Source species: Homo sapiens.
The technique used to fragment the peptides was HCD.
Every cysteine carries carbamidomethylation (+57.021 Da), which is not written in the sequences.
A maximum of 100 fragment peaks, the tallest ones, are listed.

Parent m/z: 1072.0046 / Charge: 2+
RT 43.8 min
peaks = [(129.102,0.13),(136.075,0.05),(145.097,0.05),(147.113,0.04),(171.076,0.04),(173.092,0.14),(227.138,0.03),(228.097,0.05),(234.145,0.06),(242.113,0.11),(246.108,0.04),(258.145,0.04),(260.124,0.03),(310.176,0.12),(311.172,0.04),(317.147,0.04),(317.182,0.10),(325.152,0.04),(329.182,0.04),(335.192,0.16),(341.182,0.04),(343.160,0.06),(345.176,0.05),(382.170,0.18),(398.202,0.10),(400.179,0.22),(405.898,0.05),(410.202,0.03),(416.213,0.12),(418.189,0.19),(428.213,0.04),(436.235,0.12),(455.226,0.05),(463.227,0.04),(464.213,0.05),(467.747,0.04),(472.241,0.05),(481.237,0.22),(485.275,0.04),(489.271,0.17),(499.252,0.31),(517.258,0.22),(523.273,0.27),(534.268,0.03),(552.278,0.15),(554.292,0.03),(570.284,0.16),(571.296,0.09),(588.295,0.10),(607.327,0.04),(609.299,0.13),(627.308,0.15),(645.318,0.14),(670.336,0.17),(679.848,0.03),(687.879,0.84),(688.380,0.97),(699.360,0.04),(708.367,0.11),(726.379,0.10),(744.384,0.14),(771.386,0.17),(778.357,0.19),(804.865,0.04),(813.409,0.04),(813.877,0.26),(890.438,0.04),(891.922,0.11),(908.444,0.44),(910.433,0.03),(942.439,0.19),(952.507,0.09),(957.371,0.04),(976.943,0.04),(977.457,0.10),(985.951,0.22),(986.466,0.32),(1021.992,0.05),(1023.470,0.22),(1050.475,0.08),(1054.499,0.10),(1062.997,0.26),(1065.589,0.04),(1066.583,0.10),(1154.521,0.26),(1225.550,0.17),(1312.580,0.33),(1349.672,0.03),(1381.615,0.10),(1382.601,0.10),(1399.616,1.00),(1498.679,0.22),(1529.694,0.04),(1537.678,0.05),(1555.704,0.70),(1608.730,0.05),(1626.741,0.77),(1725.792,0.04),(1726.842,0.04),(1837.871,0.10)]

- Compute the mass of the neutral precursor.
  With 1.00728 as the proton mass, (m/z − 1.00728) × 2 = 2141.995 Da.

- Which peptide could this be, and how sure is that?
  #1 TASTGVAGVSSAMDHTFSTTSK | 99%

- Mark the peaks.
  1399.616 (y13); 1626.741 (y16); 1555.704 (y15); 908.444 (y8); 1312.580 (y12); 499.252 (b6-H2O); 523.273 (y5); 1154.521 (y10); 813.877 (y16²⁺); 1062.997 (parent-H2O²⁺); 1498.679 (y14); 985.951 (y20²⁺); 400.179 (b5-H2O); 517.258 (b6); 1023.470 (y9); 418.189 (b5); 778.357 (y15²⁺); 942.439 (y19²⁺); 670.336 (y6); 771.386 (y7); 1225.550 (y11); 335.192 (y3); 570.284 (b7-H2O); 627.308 (b8-H2O); 744.384 (b9); 645.318 (b8); 173.092 (b2); 129.102 (y1-H2O); 436.235 (y4); 891.922 (y18²⁺); 242.113 (b3-H2O); 977.457 (y20-NH3²⁺); 726.379 (b9-H2O); 1381.615 (y13-H2O); 1382.601 (y13-NH3); 588.295 (b7); 317.182 (y3-H2O); 234.145 (y2); 343.160 (b4-H2O); 1537.678 (y15-H2O); 228.097 (int(STG-H2O)); 1608.730 (y16-H2O); 145.097 (a2); 345.176 (int(STGV)); 147.113 (y1); 813.409 (b10-H2O); 1725.792 (y17); 329.182 (int(TGVA)); 804.865 (y16-H2O²⁺); 976.943 (y20-H2O²⁺); 246.108 (int(STG)); 258.145 (int(TGV)); 890.438 (y8-H2O); 317.147 (int(ASTG)); 260.124 (b3)

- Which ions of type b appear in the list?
  b2, b3, b5, b6, b7, b8 and b9.

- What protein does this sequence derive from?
  Reticulon-1 (RTN1, Q16799), residues 77 to 98.

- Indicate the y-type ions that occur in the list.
  y1, y2, y3, y4, y5, y6, y7, y8, y9, y10, y11, y12, y13, y14, y15, y16, y17, y18, y19 and y20.